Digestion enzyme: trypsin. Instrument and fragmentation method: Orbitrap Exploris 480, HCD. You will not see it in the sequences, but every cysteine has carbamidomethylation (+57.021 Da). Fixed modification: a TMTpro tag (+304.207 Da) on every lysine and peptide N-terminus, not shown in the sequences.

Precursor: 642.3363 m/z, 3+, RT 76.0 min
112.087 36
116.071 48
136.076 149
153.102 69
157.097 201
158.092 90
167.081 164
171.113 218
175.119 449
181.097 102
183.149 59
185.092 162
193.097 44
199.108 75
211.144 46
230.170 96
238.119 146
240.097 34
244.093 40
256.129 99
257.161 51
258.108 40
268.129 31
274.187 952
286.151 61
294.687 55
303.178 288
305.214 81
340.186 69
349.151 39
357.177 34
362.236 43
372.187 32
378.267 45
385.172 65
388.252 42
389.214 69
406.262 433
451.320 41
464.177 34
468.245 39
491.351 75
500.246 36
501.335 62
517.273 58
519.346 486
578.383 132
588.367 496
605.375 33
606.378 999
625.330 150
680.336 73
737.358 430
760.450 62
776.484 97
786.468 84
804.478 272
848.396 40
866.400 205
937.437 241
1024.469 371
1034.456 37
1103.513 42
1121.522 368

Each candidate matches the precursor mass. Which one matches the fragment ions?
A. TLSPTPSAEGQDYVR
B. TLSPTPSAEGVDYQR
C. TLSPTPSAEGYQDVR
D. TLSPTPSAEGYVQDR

It is C, TLSPTPSAEGYQDVR. b and y ions with a match: 12 for A, 12 for B, 14 for C and 12 for D.

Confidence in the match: 0.99
Identified fragments: 606.378 b3; 274.187 y2; 588.367 b3-18; 519.346 b2; 175.119 y1; 406.262 b1; 737.358 y6; 1024.469 y9; 1121.522 y10; 804.478 b5; 937.437 y8; 171.113 internal PT-28; 866.400 y7; 157.097 internal SP-28; 167.081 internal SP-18; 185.092 internal SP; 136.076 imm Y; 238.119 internal PSA-18; 578.383 a3; 181.097 internal PT-18; 256.129 internal PSA; 776.484 a5; 158.092 y1-17; 786.468 b5-18; 305.214 intact tag; 199.108 internal PT; 491.351 a2; 680.336 y5; 389.214 y3; 385.172 internal PSAE; 501.335 b2-18; 517.273 y4; 257.161 y2-17; 378.267 a1; 1103.513 y10-18; 258.108 internal AEG; 244.093 internal QD; 848.396 y7-18; 349.151 internal GYQ; 500.246 y4-17; 112.087 imm R-17; 240.097 internal AEG-18; 357.177 internal TPSA; 464.177 internal GYQD; 372.187 y3-17